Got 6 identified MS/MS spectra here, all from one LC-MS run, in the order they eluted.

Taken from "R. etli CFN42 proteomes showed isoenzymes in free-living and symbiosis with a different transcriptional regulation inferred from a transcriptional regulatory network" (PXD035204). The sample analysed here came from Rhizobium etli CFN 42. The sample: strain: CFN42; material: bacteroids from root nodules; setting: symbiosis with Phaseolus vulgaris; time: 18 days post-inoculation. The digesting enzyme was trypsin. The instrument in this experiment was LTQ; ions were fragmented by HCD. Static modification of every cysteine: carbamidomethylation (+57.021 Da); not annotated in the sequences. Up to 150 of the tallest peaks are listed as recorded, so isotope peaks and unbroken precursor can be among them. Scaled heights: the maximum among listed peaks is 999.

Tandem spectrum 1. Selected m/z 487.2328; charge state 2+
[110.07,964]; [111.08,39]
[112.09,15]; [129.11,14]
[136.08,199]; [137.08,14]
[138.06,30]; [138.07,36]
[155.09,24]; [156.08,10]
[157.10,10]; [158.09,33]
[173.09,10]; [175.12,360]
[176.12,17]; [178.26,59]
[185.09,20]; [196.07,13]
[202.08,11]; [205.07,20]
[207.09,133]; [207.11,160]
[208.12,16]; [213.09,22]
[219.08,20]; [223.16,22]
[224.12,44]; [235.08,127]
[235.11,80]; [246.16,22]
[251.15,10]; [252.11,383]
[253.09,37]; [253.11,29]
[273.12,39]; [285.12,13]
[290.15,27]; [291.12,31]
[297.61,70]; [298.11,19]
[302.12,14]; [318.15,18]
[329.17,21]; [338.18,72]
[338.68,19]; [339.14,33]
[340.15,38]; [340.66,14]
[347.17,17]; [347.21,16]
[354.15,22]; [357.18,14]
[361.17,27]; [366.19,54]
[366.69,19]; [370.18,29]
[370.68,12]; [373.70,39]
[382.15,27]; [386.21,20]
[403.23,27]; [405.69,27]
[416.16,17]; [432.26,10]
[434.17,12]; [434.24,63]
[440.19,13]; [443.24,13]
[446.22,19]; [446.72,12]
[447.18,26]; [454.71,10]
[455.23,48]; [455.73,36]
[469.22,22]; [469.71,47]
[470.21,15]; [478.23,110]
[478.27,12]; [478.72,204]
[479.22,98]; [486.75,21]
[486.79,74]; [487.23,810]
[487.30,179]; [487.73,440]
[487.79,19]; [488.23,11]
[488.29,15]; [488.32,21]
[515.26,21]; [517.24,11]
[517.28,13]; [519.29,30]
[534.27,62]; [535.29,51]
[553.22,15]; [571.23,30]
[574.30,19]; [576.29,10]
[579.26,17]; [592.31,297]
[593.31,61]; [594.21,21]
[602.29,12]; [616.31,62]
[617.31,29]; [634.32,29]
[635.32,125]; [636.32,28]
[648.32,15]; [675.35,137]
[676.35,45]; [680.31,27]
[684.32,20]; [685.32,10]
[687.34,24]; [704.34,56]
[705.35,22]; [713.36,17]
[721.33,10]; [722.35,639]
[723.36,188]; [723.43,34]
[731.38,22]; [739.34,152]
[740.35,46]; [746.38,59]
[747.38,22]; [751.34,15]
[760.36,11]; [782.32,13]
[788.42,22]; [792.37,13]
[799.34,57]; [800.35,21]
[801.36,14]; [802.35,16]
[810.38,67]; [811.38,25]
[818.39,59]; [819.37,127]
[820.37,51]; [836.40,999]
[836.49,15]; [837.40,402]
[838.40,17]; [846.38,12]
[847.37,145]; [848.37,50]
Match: HNSTMIDR
Chance of being right: 99%
Source protein: 3-hydroxyisobutyryl-CoA hydrolase (RHE_CH00571, Q2KCP7) | Species: Rhizobium etli | Observed mass: 972.451 Da | Order not fixed by the main ion series: none
Annotated peaks: [(110.07, "Imm-H"), (111.08, "Imm-H M+1"), (112.09, "Imm-R-NH3"), (158.09, "y1-NH3"), (175.12, "y1"), (176.12, "y1 M+1"), (202.08, "internal-NS"), (224.12, "a2"), (235.08, "b2-NH3"), (252.11, "b2"), (253.11, "b2 M+1"), (273.12, "y2-NH3"), (290.15, "y2"), (339.14, "b3"), (386.21, "y3-NH3"), (403.23, "y3"), (434.17, "internal-NSTM"), (440.19, "b4"), (478.23, "precursor-H2O++"), (478.72, "precursor-NH3++"), (479.22, "precursor-NH3++ M+1"), (487.23, "precursor++"), (487.73, "precursor++ M+1"), (488.23, "precursor++ M+2"), (517.24, "y4-NH3"), (534.27, "y4"), (553.22, "b5-H2O"), (571.23, "b5"), (635.32, "y5"), (636.32, "y5 M+1"), (684.32, "b6"), (685.32, "b6 M+1"), (704.34, "y6-H2O"), (705.35, "y6-H2O M+1"), (722.35, "y6"), (723.36, "y6 M+1"), (782.32, "b7-NH3"), (799.34, "b7"), (800.35, "b7 M+1"), (801.36, "b7 M+2"), (818.39, "y7-H2O"), (819.37, "y7-NH3"), (820.37, "y7-NH3 M+1"), (836.40, "y7"), (837.40, "y7 M+1"), (838.40, "y7 M+2")]
Probably co-isolated: YAM[+15.9949]GTSTAR, 2+, precursor 487.23. Ions: b2 235.11, y2 246.16, y3 347.21, b3 382.15, y4 434.24, y5 535.29, y6 592.31, y7 739.34, y8 810.38

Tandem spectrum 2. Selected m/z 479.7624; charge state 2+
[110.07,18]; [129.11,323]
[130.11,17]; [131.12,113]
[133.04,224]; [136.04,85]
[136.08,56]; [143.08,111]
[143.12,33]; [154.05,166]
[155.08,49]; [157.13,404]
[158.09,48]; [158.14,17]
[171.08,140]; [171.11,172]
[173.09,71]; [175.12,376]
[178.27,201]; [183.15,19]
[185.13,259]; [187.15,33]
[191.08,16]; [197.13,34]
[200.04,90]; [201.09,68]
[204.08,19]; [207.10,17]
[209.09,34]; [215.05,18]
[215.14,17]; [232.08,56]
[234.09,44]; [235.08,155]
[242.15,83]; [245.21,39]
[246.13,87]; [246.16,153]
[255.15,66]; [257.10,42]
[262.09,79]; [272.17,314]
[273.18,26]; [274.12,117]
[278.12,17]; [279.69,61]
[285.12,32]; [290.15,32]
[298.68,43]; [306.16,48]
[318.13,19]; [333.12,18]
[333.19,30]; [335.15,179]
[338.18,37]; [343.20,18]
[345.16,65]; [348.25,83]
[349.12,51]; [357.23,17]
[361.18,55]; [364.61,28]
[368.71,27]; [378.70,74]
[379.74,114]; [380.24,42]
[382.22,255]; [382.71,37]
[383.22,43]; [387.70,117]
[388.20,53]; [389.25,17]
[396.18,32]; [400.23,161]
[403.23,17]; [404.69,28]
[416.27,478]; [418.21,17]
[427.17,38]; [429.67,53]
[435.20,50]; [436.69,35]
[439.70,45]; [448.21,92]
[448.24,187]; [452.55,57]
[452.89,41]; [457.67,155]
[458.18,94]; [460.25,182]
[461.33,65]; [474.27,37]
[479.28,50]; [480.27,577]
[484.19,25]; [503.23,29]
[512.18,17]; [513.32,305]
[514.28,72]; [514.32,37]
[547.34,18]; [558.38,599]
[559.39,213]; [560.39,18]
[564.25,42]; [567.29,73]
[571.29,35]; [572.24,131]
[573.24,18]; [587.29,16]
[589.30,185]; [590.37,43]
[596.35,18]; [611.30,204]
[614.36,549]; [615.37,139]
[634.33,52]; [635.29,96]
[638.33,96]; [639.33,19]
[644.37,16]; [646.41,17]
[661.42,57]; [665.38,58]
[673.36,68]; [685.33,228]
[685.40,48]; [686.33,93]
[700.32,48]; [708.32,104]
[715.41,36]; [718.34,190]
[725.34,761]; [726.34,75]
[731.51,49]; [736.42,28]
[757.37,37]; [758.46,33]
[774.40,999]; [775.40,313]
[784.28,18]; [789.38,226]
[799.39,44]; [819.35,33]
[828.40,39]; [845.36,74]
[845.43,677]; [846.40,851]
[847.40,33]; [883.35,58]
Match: IACTLQPR
Chance of being right: 99%
Source protein: Hypothetical conserved protein (RHE_CH00621, Q2KCJ9) | Species: Rhizobium etli | Observed mass: 957.510 Da | Order not fixed by the main ion series: none
Annotated peaks: [(133.04, "Imm-C(cam)"), (157.13, "a2"), (158.09, "y1-NH3"), (158.14, "a2 M+1"), (175.12, "y1"), (185.13, "b2"), (255.15, "y2-NH3"), (272.17, "y2"), (273.18, "y2 M+1"), (298.68, "y5-H2O++"), (333.12, "internal-ACT"), (343.20, "internal-TLQ"), (345.16, "b3"), (378.70, "y6-H2O++"), (382.22, "y3-H2O"), (383.22, "y3-H2O M+1"), (387.70, "y6++"), (388.20, "y6++ M+1"), (400.23, "y3"), (503.23, "internal-CTLQ"), (513.32, "y4"), (514.32, "y4 M+1"), (596.35, "y5-H2O"), (614.36, "y5"), (615.37, "y5 M+1"), (757.37, "y6-NH3"), (774.40, "y6"), (775.40, "y6 M+1"), (845.43, "y7")]
Probably co-isolated: IGAEEGLDR, 2+, precursor 480.24. Ions: b2 171.11, b3 242.15, y2 290.15, y3 403.23, y4 460.25, y5 589.30, y6 718.34, y7 789.38, y8 846.40

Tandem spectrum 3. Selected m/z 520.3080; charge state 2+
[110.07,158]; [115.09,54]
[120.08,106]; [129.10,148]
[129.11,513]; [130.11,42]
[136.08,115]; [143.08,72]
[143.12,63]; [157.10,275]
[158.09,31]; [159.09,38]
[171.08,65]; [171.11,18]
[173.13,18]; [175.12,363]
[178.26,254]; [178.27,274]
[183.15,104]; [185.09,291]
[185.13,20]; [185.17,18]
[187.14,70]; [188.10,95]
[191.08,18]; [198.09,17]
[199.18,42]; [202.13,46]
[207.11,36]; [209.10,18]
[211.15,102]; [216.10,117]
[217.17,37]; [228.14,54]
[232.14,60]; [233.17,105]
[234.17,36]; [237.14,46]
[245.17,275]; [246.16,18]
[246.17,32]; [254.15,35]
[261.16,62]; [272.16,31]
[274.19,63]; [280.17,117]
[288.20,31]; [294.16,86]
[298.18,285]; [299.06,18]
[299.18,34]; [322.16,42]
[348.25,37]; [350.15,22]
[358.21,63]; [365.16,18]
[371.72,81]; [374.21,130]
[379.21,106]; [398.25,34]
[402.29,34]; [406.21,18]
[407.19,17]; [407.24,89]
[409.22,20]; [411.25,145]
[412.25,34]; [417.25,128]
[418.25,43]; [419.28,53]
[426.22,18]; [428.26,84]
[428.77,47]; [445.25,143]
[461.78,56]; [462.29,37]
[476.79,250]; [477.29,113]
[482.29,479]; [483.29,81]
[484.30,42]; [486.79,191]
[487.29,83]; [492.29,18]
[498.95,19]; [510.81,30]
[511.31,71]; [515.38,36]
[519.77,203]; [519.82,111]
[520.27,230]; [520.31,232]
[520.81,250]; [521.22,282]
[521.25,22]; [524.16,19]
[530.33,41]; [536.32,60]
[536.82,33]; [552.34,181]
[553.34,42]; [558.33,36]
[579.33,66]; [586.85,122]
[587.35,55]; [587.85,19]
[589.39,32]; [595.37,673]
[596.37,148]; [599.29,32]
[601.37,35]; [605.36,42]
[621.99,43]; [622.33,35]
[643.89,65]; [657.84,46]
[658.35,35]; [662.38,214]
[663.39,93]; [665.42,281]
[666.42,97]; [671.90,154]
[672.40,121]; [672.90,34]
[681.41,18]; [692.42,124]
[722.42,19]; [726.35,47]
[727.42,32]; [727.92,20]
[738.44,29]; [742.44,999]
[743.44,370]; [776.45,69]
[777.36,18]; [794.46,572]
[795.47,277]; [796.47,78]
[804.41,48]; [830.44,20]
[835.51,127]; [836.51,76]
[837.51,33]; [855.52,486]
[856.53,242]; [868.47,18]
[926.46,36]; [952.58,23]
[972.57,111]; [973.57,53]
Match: SPLFLAHVR
Chance of being right: 99%
Source protein: Glutamine amidotransferase protein (RHE_CH00341, Q2KDC3) | Species: Rhizobium etli | Observed mass: 1038.601 Da | Order not fixed by the main ion series: none
Annotated peaks: [(110.07, "Imm-H"), (120.08, "Imm-F"), (157.10, "a2"), (158.09, "y1-NH3"), (175.12, "y1"), (183.15, "internal-PL-CO"), (185.09, "b2"), (185.13, "internal-LA"), (209.10, "internal-AH"), (211.15, "internal-PL"), (233.17, "internal-LF-CO"), (234.17, "internal-LF-CO M+1"), (237.14, "internal-HV"), (261.16, "internal-LF"), (274.19, "y2"), (280.17, "b3-H2O"), (298.18, "b3"), (299.18, "b3 M+1"), (358.21, "internal-PLF"), (371.72, "y6++"), (411.25, "y3"), (412.25, "y3 M+1"), (417.25, "a4"), (418.25, "a4 M+1"), (428.26, "y7++"), (428.77, "y7++ M+1"), (445.25, "b4"), (476.79, "y8++"), (477.29, "y8++ M+1"), (482.29, "y4"), (483.29, "y4 M+1"), (511.31, "precursor-H2O++"), (520.31, "precursor++"), (520.81, "precursor++ M+1"), (530.33, "a5"), (558.33, "b5"), (595.37, "y5"), (596.37, "y5 M+1"), (742.44, "y6"), (743.44, "y6 M+1"), (855.52, "y7"), (856.53, "y7 M+1"), (952.58, "y8")]

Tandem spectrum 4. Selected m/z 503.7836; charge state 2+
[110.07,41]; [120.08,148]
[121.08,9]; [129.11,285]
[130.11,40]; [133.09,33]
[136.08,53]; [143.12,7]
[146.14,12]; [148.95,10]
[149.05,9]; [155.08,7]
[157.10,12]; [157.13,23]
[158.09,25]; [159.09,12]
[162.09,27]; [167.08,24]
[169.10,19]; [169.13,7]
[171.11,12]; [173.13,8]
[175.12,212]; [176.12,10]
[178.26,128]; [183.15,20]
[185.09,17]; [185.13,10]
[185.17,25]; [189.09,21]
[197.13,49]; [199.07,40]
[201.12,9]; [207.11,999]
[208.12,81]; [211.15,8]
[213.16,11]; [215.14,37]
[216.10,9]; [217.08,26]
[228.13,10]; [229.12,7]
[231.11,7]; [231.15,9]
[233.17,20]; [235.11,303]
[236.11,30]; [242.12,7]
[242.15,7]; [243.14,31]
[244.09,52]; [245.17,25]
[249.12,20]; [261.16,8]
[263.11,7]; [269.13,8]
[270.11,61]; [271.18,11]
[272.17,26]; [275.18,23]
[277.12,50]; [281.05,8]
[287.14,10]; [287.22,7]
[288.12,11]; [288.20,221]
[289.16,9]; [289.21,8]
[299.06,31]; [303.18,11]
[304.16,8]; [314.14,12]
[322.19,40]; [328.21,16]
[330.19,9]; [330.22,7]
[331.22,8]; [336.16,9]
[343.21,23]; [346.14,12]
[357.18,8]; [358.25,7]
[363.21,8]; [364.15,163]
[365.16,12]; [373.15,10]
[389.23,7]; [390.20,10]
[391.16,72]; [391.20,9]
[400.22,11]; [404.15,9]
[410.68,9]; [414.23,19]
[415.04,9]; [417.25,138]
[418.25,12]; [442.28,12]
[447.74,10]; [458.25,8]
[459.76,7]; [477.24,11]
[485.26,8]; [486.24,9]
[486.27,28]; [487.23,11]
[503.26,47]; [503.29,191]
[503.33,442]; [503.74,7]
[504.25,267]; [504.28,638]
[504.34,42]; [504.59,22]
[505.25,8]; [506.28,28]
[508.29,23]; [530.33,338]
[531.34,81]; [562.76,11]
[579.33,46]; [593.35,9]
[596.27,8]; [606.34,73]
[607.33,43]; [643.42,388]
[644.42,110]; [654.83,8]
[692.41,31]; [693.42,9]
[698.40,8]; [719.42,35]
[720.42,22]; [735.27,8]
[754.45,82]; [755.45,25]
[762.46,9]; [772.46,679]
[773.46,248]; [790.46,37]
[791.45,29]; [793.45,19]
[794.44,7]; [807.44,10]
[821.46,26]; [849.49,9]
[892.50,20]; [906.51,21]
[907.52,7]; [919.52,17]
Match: SFEILEIR
Chance of being right: 99%
Source protein: Ribosome maturation factor RimM (rimM, Q2K381) | Species: Rhizobium etli | Observed mass: 1005.553 Da | Order not fixed by the main ion series: none
Annotated peaks: [(120.08, "Imm-F"), (121.08, "Imm-F M+1"), (158.09, "y1-NH3"), (175.12, "y1"), (176.12, "y1 M+1"), (207.11, "a2"), (208.12, "a2 M+1"), (215.14, "internal-EI-CO"), (235.11, "b2"), (236.11, "b2 M+1"), (243.14, "internal-EI"), (249.12, "internal-FE-CO"), (271.18, "y2-NH3"), (277.12, "internal-FE"), (288.20, "y2"), (289.21, "y2 M+1"), (336.16, "a3"), (346.14, "b3-H2O"), (364.15, "b3"), (365.16, "b3 M+1"), (390.20, "internal-FEI"), (400.22, "y3-NH3"), (417.25, "y3"), (418.25, "y3 M+1"), (477.24, "b4"), (485.26, "internal-EILE"), (503.29, "internal-FEIL"), (530.33, "y4"), (531.34, "y4 M+1"), (643.42, "y5"), (644.42, "y5 M+1"), (754.45, "y6-H2O"), (755.45, "y6-H2O M+1"), (772.46, "y6"), (773.46, "y6 M+1"), (919.52, "y7")]

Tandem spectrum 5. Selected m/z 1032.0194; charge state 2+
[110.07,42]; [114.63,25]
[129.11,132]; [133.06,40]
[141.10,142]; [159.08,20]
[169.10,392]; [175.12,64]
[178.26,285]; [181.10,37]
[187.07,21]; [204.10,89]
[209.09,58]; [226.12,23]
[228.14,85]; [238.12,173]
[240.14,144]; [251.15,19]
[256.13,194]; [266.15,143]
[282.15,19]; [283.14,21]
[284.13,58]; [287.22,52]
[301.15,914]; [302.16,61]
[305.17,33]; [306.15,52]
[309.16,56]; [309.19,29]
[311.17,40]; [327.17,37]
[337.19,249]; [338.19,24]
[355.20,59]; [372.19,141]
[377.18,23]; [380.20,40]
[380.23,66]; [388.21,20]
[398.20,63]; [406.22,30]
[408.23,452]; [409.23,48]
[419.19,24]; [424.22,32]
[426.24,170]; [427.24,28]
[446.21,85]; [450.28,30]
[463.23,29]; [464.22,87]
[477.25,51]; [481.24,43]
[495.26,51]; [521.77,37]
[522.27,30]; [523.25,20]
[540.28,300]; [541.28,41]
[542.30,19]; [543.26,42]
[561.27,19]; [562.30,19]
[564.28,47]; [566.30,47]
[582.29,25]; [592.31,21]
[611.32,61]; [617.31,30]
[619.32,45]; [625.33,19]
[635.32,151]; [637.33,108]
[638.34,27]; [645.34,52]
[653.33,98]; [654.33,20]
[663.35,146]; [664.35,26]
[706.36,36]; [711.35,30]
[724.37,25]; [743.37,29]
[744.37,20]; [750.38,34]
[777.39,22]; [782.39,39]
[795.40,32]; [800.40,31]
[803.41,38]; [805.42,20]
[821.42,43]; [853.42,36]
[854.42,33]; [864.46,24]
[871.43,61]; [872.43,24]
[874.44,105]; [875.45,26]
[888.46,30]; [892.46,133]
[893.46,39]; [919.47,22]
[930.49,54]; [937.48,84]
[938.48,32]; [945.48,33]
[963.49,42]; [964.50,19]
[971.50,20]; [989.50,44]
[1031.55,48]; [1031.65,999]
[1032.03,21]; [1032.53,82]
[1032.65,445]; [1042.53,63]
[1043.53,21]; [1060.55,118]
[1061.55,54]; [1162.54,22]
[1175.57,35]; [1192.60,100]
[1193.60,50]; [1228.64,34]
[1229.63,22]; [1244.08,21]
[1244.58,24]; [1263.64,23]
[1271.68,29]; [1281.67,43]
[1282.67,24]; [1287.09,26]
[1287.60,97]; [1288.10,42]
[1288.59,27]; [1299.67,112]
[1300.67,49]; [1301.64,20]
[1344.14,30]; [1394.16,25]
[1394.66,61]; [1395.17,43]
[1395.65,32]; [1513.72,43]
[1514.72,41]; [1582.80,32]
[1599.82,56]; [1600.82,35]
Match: [-17.0265]-QPPASPPAAAPGTPGATAPAAPAN
Chance of being right: 99%
Source protein: Protein HflC (hflC, Q2K6H1) | Species: Rhizobium etli | Observed mass: 2062.024 Da | Order not fixed by the main ion series: Q1-P2, P7-A9, P11-T13, P14-T17, P19-A20
Annotated peaks: [(133.06, "y1"), (181.10, "a2"), (187.07, "y2-NH3"), (204.10, "y2"), (209.09, "b2"), (226.12, "internal-APG"), (238.12, "internal-PAS-H2O"), (240.14, "internal-PAA"), (256.13, "internal-PAS"), (266.15, "internal-PPA"), (282.15, "internal-SPP"), (283.14, "y3-H2O"), (284.13, "y3-NH3"), (301.15, "y3"), (302.16, "y3 M+1"), (306.15, "b3"), (311.17, "internal-PAAA"), (327.17, "internal-APGT"), (337.19, "internal-PPAA"), (338.19, "internal-PPAA M+1"), (372.19, "y4"), (377.18, "b4"), (398.20, "internal-PGATA"), (408.23, "internal-PPAAA"), (409.23, "internal-PPAAA M+1"), (446.21, "b5-H2O"), (464.22, "b5"), (481.24, "internal-PGTPGA"), (495.26, "internal-PGATAP"), (523.25, "y6-NH3"), (540.28, "y6"), (541.28, "y6 M+1"), (543.26, "b6-H2O"), (561.27, "b6"), (611.32, "y7"), (711.35, "b8-H2O"), (782.39, "b9-H2O"), (800.40, "b9"), (853.42, "b10-H2O"), (854.42, "b10-NH3"), (871.43, "b10"), (872.43, "b10 M+1"), (919.47, "y11-H2O"), (937.48, "y11"), (938.48, "y11 M+1"), (1175.57, "y14-NH3"), (1192.60, "y14"), (1193.60, "y14 M+1"), (1263.64, "y15"), (1582.80, "y19-NH3"), (1599.82, "y19"), (1600.82, "y19 M+1")]

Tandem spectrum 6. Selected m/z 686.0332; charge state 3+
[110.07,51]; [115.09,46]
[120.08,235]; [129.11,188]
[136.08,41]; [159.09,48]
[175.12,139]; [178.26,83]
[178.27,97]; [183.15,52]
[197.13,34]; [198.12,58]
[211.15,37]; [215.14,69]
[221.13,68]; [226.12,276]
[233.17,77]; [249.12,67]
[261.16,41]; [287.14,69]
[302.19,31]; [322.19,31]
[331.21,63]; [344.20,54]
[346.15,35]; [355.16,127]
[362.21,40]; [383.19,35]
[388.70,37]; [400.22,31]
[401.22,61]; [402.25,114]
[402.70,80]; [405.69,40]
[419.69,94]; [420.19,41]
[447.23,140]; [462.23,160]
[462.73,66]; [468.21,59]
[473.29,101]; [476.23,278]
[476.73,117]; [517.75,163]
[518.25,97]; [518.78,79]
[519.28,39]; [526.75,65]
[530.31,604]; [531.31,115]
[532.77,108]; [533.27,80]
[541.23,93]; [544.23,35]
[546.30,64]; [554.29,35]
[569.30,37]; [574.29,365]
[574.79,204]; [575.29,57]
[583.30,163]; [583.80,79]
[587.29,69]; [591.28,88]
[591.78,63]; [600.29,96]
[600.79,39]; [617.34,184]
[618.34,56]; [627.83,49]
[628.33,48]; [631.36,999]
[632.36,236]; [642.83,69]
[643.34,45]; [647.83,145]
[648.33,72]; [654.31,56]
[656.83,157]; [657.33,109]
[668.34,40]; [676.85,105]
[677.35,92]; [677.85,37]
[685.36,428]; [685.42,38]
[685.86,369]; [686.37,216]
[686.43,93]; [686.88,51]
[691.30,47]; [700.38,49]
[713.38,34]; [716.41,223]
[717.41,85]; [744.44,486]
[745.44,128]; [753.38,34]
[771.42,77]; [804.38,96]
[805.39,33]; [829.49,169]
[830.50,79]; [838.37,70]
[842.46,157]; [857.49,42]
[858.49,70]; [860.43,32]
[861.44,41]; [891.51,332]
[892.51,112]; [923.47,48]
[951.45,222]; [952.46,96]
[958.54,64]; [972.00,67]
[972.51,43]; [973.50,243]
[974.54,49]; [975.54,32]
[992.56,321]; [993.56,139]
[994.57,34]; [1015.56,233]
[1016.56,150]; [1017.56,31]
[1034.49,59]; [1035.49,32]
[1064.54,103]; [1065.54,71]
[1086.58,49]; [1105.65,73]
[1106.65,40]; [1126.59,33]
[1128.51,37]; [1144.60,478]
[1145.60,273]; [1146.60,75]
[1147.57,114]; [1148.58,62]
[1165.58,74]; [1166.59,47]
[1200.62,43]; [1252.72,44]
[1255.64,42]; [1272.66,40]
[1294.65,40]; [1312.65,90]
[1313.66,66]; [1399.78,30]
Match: LPGDHHFFITFLTGAAGVR
Chance of being right: 99%
Source protein: Hypothetical conserved protein (RHE_CH02800, Q2K6G7) | Species: Rhizobium etli | Observed mass: 2055.078 Da | Order not fixed by the main ion series: G3-D4, G17-V18
Annotated peaks: [(110.07, "Imm-H"), (120.08, "Imm-F"), (175.12, "y1"), (183.15, "a2"), (197.13, "internal-IT-H2O"), (211.15, "b2"), (215.14, "internal-IT"), (221.13, "internal-TF-CO"), (233.17, "internal-FI-CO"), (249.12, "internal-TF"), (261.16, "internal-FI"), (331.21, "y3"), (344.20, "internal-FIT-H2O"), (362.21, "internal-FIT"), (383.19, "b4"), (402.25, "y4"), (402.70, "b7++"), (473.29, "y5"), (476.23, "b8++"), (476.73, "b8++ M+1"), (530.31, "y6"), (531.31, "y6 M+1"), (532.77, "b9++"), (533.27, "b9++ M+1"), (544.23, "internal-PGDHH"), (574.29, "b10-H2O++"), (574.79, "b10-H2O++ M+1"), (575.29, "b10-H2O++ M+2"), (583.30, "b10++"), (583.80, "b10++ M+1"), (631.36, "y7"), (632.36, "y7 M+1"), (647.83, "b11-H2O++"), (648.33, "b11-H2O++ M+1"), (656.83, "b11++"), (691.30, "internal-PGDHHF"), (713.38, "b12++"), (744.44, "y8"), (745.44, "y8 M+1"), (804.38, "b7"), (805.39, "b7 M+1"), (891.51, "y9"), (892.51, "y9 M+1"), (951.45, "b8"), (952.46, "b8 M+1"), (972.00, "y18++"), (972.51, "y18++ M+1"), (992.56, "y10"), (993.56, "y10 M+1"), (994.57, "y10 M+2"), (1064.54, "b9"), (1065.54, "b9 M+1"), (1105.65, "y11"), (1106.65, "y11 M+1"), (1147.57, "b10-H2O"), (1148.58, "b10-H2O M+1"), (1165.58, "b10"), (1166.59, "b10 M+1"), (1252.72, "y12"), (1294.65, "b11-H2O"), (1312.65, "b11"), (1313.66, "b11 M+1"), (1399.78, "y13")]